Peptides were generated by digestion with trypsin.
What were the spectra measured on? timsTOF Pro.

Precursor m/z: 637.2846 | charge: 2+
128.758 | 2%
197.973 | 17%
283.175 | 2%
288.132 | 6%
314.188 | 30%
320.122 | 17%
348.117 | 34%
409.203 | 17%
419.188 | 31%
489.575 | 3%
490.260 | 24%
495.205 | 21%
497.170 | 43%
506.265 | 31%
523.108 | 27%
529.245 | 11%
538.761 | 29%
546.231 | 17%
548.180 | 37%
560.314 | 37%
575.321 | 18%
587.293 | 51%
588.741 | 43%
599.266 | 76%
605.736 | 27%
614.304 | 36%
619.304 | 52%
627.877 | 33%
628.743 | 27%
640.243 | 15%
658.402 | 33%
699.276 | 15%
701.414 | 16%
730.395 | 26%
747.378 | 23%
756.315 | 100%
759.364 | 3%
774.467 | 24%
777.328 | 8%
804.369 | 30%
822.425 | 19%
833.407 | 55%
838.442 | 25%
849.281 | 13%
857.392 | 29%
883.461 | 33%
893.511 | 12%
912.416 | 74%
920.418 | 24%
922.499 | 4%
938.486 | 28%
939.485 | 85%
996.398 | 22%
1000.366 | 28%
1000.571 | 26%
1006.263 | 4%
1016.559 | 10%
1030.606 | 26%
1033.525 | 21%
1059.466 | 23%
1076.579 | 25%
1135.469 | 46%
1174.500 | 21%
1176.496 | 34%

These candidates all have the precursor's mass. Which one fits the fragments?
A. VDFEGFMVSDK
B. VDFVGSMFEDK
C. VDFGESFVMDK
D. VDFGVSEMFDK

VDFGVSEMFDK, listed as D. Matched ions (b and y): 3 for A, 4 for B, 4 for C and 6 for D.

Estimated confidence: 99%
Annotation: 409.20 = y3+, 419.19 = b4+, 756.32 = y6+, 912.42 = y8+, 1059.47 = y9+, 1174.50 = y10+